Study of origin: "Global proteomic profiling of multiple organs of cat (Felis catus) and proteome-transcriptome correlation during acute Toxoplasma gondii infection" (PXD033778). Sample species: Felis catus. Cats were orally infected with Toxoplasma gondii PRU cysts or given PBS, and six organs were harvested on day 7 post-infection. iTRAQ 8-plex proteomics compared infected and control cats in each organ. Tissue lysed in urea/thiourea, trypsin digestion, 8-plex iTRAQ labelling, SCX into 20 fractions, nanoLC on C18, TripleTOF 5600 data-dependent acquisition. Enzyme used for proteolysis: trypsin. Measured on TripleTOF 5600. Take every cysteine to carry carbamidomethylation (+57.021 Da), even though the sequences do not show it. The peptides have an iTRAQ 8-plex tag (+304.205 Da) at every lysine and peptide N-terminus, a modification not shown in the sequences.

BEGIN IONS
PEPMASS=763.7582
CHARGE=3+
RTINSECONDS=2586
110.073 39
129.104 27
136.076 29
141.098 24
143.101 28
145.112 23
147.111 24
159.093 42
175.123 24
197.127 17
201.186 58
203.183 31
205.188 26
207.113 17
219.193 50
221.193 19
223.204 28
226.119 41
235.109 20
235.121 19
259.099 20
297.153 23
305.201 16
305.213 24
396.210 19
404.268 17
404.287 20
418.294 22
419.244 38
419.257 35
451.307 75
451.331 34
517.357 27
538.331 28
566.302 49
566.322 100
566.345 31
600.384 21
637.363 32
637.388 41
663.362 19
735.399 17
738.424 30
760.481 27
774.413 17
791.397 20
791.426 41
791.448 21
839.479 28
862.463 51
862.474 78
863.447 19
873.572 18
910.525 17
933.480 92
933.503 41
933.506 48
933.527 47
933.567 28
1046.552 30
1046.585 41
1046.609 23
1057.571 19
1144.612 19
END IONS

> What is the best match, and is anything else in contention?
NFPQAALVSFATTGEK, probability 99%

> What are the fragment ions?
637.388 [y3 +GEK], 738.424 [y4 +T], 839.479 [y5 +T], 910.525 [y6 +A], 1057.571 [y7 +F], 1144.612 [y8 +S], 419.257 [b1 +N], 566.322 [b2 +F], 791.426 [b4 +PQ], 862.474 [b5 +A], 933.506 [b6 +A], 1046.585 [b7 +L], 774.413 [b4-NH3], 538.331 [a2], 297.153 [internal PQA], 305.213 [whole tag]

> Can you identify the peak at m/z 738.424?
The signal at m/z 738.424 corresponds to y4, namely the last 4 residues (TGEK), charge 1+.

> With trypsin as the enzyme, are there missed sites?
Missed cleavages: none.

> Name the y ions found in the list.
y3, y4, y5, y6, y7 and y8.

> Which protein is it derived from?
ER membrane protein complex subunit 1 (EMC1, A0ABI7ZPV3), residues 339 to 354.